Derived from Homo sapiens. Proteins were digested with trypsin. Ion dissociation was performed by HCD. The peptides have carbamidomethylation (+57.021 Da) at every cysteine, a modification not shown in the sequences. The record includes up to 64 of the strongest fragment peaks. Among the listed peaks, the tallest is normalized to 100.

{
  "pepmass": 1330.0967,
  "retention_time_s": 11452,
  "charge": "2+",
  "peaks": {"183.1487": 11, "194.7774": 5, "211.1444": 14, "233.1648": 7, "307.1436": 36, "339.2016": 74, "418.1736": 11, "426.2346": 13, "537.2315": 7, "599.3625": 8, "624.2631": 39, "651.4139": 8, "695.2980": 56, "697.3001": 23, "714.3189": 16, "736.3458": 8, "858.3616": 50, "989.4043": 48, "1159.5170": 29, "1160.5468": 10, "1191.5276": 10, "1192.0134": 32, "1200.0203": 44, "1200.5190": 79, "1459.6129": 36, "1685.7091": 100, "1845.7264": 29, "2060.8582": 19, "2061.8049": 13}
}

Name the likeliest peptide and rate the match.
- FLPLQSQCPEGAGDAVMYASTECK (prob. 99%)

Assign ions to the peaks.
| m/z | ion |
|---|---|
| 307.1436 | y2 +CK |
| 537.2315 | y4 +TE |
| 624.2631 | y5 +S |
| 695.2980 | y6 +A |
| 858.3616 | y7 +Y |
| 989.4043 | y8 +M |
| 1159.5170 | y10 +AV |
| 1459.6129 | y14 |
| 1685.7091 | y16 +PE |
| 1845.7264 | y17 +C |
| 2060.8582 | y19 +SQ |
| 1200.0203 | y22^2 +PLQ |
| 599.3625 | b5 |
| 418.1736 | y3-18 |
| 1191.5276 | y22-17^2 |
| 233.1648 | a2 |
| 183.1487 | internal LP-28 |
| 211.1444 | internal LP |
| 339.2016 | internal PLQ |
| 426.2346 | internal PLQS |
| 714.3189 | internal PLQSQC |
| 1200.5190 | y22^2 M+1 |

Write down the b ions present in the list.
b5.